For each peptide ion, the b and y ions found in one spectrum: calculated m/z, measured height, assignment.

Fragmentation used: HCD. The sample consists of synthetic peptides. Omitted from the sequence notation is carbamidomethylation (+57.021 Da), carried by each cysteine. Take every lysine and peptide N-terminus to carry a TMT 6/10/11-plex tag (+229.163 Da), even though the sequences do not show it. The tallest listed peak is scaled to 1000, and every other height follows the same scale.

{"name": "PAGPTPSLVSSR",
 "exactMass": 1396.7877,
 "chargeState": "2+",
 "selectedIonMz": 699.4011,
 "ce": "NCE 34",
 "mz": [398.260,455.282,1000.542,175.119,653.382,943.521,950.551,837.467,1071.579,745.420,349.183,1049.619,262.151,448.251,846.468,1136.651,327.223],
 "abundance": [1000,780,760,710,700,690,440,420,380,320,240,230,110,110,90,90,80],
 "assignment": ["b2","b3","y10","y1","b5","y9","b8","b7","y11","y7","y3","b9","y2","y4","y8","b10","b1"]}

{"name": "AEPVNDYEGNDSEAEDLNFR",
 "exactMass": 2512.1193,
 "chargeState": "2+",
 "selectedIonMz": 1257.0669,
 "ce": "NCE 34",
 "mz": [430.250,549.314,855.441,1080.496,301.207,1366.587,626.371,664.341,864.421,1433.638,1147.547,1658.693,740.414,1018.504,175.119,436.230,1495.630,322.187,527.303,793.384,993.464,1195.523,1204.568,1042.446,1318.611],
 "abundance": [1000,657,571,457,314,229,171,171,171,171,143,143,114,114,86,86,86,57,57,57,57,57,57,29,29],
 "assignment": ["b2","y4","b6","y9","b1","y12","b4","y5","y7","b11","b8","y14","b5","b7","y1","y3","y13","y2","b3","y6","y8","y10","b9","y18^2+","b10"]}

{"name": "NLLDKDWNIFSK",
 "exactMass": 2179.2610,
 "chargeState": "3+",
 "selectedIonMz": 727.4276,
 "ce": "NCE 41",
 "mz": [579.350,610.376,729.411,685.408,344.213,463.308,457.297,376.276,1023.582,723.460,570.381,748.437,837.503,785.953,672.390,1138.609,1157.693,859.488,521.837,862.493,805.951,919.035,1457.815,1042.666,1343.772,1570.899],
 "abundance": [1000,690,660,640,620,530,430,350,280,270,240,220,220,150,140,100,100,70,60,60,50,40,40,20,20,20],
 "assignment": ["b6^2+","y3","b8^2+","b4","b1","y2","b2","y1","y6","y4","b3","y8^2+","y5","b9^2+","b7^2+","y7","b6","b10^2+","b5^2+","y10^2+","y9^2+","y11^2+","b8","b5","b7","b9"]}

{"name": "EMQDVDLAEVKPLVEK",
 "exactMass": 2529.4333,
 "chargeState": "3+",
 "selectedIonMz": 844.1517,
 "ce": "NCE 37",
 "mz": [814.524,733.339,947.434,858.966,376.276,359.213,505.318,586.394,792.510,604.387,490.253,635.929,1260.598,618.312,1131.555,1060.518,832.407,1359.666,700.450,717.471,899.558,1171.781,735.968,964.034,850.024,1013.568,957.072,1078.090,1086.621,907.492,1021.101,1270.850,1399.892,1470.930,1716.924],
 "abundance": [1000,520,510,420,370,350,270,240,200,190,180,170,160,140,130,120,110,90,80,80,80,80,70,60,50,50,40,40,40,20,20,20,20,20,10],
 "assignment": ["y5","b4","b6","b11^2+","y1","b1","y2","y6^2+","y10^2+","y3","b2","y7^2+","b9","b3","b8","b7","b5","b10","y8^2+","y4","y12^2+","y6","y9^2+","b13^2+","y11^2+","b14^2+","y13^2+","b15^2+","y15^2+","b12^2+","y14^2+","y7","y8","y9","b11"]}

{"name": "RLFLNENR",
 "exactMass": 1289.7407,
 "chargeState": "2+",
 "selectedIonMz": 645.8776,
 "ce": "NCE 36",
 "mz": [289.162,175.119,905.484,1116.636,1002.593,386.271,558.822,792.400,873.551,501.800,437.279,645.331,532.247,759.508,418.204,499.355,380.258],
 "abundance": [1000,790,400,390,370,260,170,130,130,90,60,60,50,50,40,40,20],
 "assignment": ["y2","y1","y7","b7","b6","b1","b7^2+","y6","b5","b6^2+","b5^2+","y5","y4","b4","y3","b2","b4^2+"]}